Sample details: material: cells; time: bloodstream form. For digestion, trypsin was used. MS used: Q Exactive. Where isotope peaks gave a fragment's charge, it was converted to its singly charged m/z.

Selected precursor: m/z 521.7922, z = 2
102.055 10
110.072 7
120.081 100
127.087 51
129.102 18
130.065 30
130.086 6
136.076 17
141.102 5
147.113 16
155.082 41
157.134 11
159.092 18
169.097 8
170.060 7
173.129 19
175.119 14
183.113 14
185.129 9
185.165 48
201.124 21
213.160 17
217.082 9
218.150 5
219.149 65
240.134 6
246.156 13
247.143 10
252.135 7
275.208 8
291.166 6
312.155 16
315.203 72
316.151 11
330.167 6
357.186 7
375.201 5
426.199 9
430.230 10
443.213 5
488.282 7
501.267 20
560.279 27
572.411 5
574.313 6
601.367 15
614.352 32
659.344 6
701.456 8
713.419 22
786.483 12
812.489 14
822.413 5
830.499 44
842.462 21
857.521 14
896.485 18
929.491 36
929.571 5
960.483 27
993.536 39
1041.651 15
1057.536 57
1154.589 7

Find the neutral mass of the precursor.
The value is 1041.570 Da, the product of (m/z − 1.00728) and 2.

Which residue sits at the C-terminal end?
K, that is, lysine.

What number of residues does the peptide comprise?
Residue count: 10.

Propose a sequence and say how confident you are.
ISEVIADPAK [0.99]

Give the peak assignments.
{"102.055": "imm(E)", "129.102": "y1-H2O", "130.086": "y1-NH3", "147.113": "y1", "173.129": "a2", "183.113": "b2-H2O", "201.124": "b2", "218.150": "y2", "312.155": "b3-H2O", "315.203": "y3", "316.151": "int SEV", "330.167": "b3", "430.230": "y4", "501.267": "y5", "614.352": "y6", "713.419": "y7", "842.462": "y8", "929.491": "y9"}

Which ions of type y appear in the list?
y1, y2, y3, y4, y5, y6, y7, y8 and y9.

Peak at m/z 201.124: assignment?
You are looking at b2 at m/z 201.124, which corresponds to the first 2 residues (IS), charge 1+.